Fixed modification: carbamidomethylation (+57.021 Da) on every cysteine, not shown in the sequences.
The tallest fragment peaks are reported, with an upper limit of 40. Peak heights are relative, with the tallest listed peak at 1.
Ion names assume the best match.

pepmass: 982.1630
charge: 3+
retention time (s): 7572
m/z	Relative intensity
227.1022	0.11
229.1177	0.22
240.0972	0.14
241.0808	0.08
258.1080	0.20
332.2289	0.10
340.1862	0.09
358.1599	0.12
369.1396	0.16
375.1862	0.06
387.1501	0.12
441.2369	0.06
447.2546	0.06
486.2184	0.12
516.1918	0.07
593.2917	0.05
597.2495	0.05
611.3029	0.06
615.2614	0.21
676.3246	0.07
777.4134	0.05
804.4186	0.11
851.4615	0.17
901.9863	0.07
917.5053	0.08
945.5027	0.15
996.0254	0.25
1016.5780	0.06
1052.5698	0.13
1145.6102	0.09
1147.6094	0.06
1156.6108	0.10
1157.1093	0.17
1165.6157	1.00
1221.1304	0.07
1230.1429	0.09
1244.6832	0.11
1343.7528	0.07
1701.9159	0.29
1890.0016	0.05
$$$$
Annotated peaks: y3 +GKK = 332.2289 | y4 +D = 447.2546 | y6 +ND = 676.3246 | y7 +K = 804.4186 | y8 +I = 917.5053 | y9 +V = 1016.5780 | y10 +E = 1145.6102 | y11 +V = 1244.6832 | y12 +V = 1343.7528 | y15 +PNF = 1701.9159 | y15++ = 851.4615 | y16++ +T = 901.9863 | y17 +S = 1890.0016 | y17++ = 945.5027 | y18++ +T = 996.0254 | y19++ +L = 1052.5698 | y21++ +PE = 1165.6157 | y22++ +E = 1230.1429 | b2 +VE = 229.1177 | b3 +E = 358.1599 | b4 +Q = 486.2184 | b5 +E = 615.2614 | y21-H2O++ = 1156.6108 | y21-NH3++ = 1157.1093 | y22-H2O++ = 1221.1304 | b5-H2O = 597.2495 | int EP = 227.1022 | int EQ-H2O = 240.0972 | int EQ = 258.1080 | int PEL = 340.1862 | int EEQ-H2O = 369.1396 | int EEQ = 387.1501 | int PELT = 441.2369 | int EEQE = 516.1918
Top candidate: VEEQEPELTSTPNFVVEVIKNDDGKK [0.99]
Modified residues: none
Molecular formula: C128H206N32O47
Bond coverage: 18 of 25
Protein: Complement component 1 Q subcomponent-binding protein, mitochondrial (C1QBP, Q07021)
Residues: 155-180
Species: Homo sapiens
Precursor neutral mass: 2943.467 Da

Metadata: Organisms in this study: Homo sapiens and Mus musculus. Proteolysis: trypsin. Run on Q Exactive.